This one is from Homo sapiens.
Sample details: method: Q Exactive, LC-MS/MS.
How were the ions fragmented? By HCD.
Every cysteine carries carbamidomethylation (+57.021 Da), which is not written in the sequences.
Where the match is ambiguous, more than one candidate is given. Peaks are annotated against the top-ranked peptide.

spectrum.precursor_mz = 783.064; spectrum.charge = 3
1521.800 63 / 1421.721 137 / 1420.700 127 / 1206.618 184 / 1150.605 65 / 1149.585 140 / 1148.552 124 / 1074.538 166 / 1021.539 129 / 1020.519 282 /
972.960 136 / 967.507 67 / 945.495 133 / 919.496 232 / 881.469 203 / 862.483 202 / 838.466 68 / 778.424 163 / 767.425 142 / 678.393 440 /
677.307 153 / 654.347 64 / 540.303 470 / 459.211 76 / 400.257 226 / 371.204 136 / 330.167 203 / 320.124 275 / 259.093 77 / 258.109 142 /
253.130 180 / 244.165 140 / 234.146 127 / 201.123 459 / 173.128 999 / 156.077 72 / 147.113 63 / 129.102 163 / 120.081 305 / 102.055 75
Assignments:
E immonium	102.06
y1-H2O	129.10
y1	147.11
a2	173.13
b2	201.12
y2	234.15
internal EQ	258.11
internal EE	259.09
b3	330.17
y3	371.20
b4	459.21
y6	678.39
y8	862.48
y9	919.50
y11	1149.59
y12	1206.62
y14	1420.70
Top candidate: SLEEQGLAVDVGETGPSPPIHSK (high)
Modified residues: none; Formula: C101H163N27O37; Calculated mass: 2346.1703 Da; Explained intensity: 51%; From protein: BSD domain-containing protein 1 (BSDC1, Q9NW68); Protein's organism: Homo sapiens; Observed mass: 2346.170 Da; Order not fixed by the main ion series: S1-L2, Q5-V9, D10-V11, E13-T14, P16-S17, P18-I20